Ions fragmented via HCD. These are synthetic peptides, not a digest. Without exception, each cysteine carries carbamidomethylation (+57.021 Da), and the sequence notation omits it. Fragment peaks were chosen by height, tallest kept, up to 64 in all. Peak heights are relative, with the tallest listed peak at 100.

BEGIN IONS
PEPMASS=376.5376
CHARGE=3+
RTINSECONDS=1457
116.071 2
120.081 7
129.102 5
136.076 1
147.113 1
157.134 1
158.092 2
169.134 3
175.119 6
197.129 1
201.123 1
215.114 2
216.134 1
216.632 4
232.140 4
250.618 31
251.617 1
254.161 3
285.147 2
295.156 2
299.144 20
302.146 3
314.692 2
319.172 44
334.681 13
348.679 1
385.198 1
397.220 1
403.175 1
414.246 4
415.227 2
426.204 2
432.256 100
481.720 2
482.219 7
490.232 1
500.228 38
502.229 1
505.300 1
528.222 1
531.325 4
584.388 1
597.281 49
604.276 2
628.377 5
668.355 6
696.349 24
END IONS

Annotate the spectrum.
175.12 (y1+ +R), 232.14 (y2+ +G), 319.17 (y3+ +S), 432.26 (y4+ +L), 216.63 (y4++), 531.33 (y5+ +V), 628.38 (y6+ +P), 314.69 (y6++), 254.16 (b2+ +PR), 385.20 (b3+ +M), 500.23 (b4+ +D), 250.62 (b4++), 597.28 (b5+ +P), 299.14 (b5++), 696.35 (b6+ +V), 348.68 (b6++), 158.09 (y1-NH3+), 215.11 (y2-NH3+), 302.15 (y3-NH3+), 414.25 (y4-H2O+), 415.23 (y4-NH3+), 482.22 (b4-H2O+), 668.36 (a6+), 169.13 (int. PV-CO), 197.13 (int. PV), 201.12 (int. LS), 403.18 (int. RMD)

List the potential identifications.
PRMDPVLSGR
How sure: 99%